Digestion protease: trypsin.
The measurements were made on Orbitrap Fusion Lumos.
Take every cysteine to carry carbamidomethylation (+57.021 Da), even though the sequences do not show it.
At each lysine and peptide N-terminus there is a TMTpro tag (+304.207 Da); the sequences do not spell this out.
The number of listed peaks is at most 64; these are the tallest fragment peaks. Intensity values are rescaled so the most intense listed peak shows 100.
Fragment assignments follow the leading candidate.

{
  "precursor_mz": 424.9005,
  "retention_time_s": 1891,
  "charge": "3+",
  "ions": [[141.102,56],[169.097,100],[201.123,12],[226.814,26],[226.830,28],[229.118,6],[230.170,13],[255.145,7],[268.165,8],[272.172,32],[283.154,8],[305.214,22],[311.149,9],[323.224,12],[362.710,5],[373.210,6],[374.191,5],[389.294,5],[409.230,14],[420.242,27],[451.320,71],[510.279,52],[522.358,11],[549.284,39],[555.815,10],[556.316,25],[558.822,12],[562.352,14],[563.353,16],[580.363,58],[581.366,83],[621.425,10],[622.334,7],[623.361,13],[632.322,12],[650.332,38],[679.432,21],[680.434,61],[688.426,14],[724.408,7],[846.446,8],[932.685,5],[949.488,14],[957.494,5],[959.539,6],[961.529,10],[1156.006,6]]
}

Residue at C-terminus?
Arginine, i.e. R.

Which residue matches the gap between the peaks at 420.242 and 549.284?
Gap 129.042: glutamate (E), residue mass 129.043.

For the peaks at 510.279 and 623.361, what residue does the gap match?
A residue mass of 113.084, that of leucine or isoleucine (L/I), matches the observed gap of 113.082.

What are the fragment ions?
{"255.145": "y2-NH3", "272.172": "y2", "305.214": "cleaved tag", "362.710": "y6 2+", "409.230": "y3", "420.242": "b1", "510.279": "y4", "549.284": "b2", "622.334": "a3", "623.361": "y5", "632.322": "b3-H2O", "650.332": "b3", "724.408": "y6", "846.446": "b5-H2O"}

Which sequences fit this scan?
1. DETLTHPR | 0.99